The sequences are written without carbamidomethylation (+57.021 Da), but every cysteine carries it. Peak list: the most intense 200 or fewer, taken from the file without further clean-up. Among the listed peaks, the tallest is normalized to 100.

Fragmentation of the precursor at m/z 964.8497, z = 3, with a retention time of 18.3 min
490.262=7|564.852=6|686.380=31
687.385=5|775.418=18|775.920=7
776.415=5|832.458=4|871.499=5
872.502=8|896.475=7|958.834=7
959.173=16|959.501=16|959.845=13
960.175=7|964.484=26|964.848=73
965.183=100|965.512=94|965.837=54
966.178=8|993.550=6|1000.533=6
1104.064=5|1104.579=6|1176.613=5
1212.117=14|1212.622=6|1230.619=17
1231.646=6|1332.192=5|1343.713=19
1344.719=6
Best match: KTIQATNHVYQHKIETEGKPVTNQK (confidence 0.90)
Modifications: none
Chemical formula: C126H206N38O40
Theoretical neutral mass: 2891.5254 Da
Error: +0.7 ppm
Backbone bonds with an ion: 9 of 24
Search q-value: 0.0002
Species: Nasonia vitripennis
Precursor neutral mass: 2891.527 Da
Annotated peaks:
mz,ion
965.18,prec+++ 13C
965.51,prec+++ 13C2
964.85,prec+++
686.38,y6
1343.71,y12
775.42,b13++
1230.62,y11
959.17,prec-NH3+++
959.50,prec-NH3+++ 13C
490.26,y4
896.48,b15++
775.92,b13++ 13C
958.83,prec-H2O+++
993.55,b9
1000.53,y9
1344.72,y12 13C
1332.19,y23++
1104.06,b19++
687.39,y6 13C
871.50,y8
776.42,b13++ 13C2

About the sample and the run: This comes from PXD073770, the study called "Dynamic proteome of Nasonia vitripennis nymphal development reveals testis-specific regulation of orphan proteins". The analysed material came from Nasonia vitripennis. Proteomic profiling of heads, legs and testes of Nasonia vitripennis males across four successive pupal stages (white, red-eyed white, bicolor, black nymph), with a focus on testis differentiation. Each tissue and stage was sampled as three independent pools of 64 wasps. The proteins underwent trypsin digestion. The spectra were recorded on Q Exactive HF.